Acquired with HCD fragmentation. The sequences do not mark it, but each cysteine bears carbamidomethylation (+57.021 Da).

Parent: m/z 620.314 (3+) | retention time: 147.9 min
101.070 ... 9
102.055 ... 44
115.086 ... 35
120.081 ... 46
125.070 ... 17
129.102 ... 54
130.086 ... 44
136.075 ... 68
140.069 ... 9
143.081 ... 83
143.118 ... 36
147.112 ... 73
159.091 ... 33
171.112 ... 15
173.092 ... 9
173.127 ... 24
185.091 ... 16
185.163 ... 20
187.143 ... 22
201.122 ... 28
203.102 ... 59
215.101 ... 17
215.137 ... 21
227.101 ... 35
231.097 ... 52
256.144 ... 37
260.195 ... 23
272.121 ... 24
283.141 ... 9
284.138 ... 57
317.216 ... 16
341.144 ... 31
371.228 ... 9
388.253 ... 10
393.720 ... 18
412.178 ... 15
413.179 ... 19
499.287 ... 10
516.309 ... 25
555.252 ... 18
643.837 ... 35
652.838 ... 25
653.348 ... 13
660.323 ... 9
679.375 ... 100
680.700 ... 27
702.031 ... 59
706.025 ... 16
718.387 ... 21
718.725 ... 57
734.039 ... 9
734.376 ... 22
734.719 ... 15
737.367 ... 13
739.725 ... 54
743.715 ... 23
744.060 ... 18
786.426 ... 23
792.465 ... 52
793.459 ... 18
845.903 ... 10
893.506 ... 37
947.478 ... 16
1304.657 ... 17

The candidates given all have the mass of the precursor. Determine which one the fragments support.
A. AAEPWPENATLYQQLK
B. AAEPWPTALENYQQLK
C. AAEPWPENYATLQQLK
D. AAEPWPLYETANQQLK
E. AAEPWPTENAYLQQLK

The answer is A.

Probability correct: 0.99
Fragment assignments: {"y5": 679.375, "b2": 143.081, "y1": 147.112, "imm Y": 136.075, "y1-H2O": 129.102, "y6": 792.465, "y1-NH3": 130.086, "imm E": 102.055, "y7": 893.506, "y11-H2O 2+": 643.837, "a2": 115.086, "imm W": 159.091, "int(PEN)": 341.144, "y11 2+": 652.838, "y4": 516.309, "b3": 272.121, "y2": 260.195, "int(EPW)": 413.179, "b5": 555.252, "b2-H2O": 125.070, "y11": 1304.657, "int(PENA)": 412.178, "y12-NH3 2+": 737.367, "y3": 388.253, "y4-NH3": 499.287, "imm Q": 101.070, "y3-NH3": 371.228}